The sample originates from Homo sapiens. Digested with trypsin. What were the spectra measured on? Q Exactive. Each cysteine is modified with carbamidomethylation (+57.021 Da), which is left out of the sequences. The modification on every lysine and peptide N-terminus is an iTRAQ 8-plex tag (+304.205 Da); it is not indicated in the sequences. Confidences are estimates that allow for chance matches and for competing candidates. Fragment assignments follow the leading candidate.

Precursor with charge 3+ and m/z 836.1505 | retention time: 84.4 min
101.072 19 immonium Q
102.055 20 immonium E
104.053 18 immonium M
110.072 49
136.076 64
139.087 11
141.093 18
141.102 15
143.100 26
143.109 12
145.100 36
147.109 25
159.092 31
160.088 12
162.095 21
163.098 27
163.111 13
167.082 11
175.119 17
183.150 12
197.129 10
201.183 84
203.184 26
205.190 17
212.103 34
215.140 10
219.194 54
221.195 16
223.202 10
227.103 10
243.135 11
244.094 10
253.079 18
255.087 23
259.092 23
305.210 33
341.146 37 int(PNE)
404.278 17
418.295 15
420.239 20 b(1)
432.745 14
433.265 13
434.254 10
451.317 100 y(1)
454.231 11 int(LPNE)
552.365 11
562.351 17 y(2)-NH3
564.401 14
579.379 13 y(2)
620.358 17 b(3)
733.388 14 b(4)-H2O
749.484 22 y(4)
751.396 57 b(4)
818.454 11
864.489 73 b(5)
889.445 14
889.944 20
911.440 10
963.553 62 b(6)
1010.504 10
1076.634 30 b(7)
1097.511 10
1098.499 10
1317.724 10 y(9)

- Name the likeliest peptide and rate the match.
  DLSMIVLLPNEIDGLQK
Reliability: very high, 99%

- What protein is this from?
  Serpin B3 (SERPINB3, P29508), residues 240 to 256; it is shared, with other genes numbering 1.

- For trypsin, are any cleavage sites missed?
  None were missed.

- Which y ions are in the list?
  y1, y2, y4 and y9.

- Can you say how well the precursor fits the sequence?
  The error is -1.6 ppm, given a calculated m/z of 836.1519.